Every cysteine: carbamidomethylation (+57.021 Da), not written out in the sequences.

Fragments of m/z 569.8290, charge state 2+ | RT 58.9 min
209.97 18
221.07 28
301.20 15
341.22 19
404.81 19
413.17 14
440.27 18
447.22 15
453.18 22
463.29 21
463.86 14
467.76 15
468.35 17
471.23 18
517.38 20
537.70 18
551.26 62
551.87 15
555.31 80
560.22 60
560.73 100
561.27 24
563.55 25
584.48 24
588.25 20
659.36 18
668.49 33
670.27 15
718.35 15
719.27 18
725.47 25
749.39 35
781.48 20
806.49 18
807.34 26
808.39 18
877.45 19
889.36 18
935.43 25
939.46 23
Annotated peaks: {"y5": 555.31, "y6 +L": 668.49, "y7 +I": 781.48, "b5": 471.23, "b6 +L": 584.48, "b9 +PPV": 877.45, "y4-18": 440.27, "b4-17": 341.22, "b5-18": 453.18, "parent-18^2+": 560.73}
Candidate: NAATILPPVSR
Confidence: 90%
Other possibilities: none
Calculated monoisotopic mass: 1137.6506 Da; Explained intensity: 34%; Protein: C2 domain-containing protein (AB1Y20_000837, A0AB34K7U2); Location: 902-912; Taxon: Prymnesium parvum; Stretches of unproven order: N1-T4, P7-V9, S10-R11

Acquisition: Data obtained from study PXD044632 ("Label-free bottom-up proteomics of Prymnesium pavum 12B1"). This one is from Prymnesium parvum. Conditions of this sample: strain: 12B1; material: lyophilized cell pellet; extract: tryptic peptides (urea/SDS lysate). Digestion: trypsin. Spectra were acquired by CID fragmentation; the instrument was Orbitrap Fusion. Expect fragment mass errors of up to 0.5 m/z.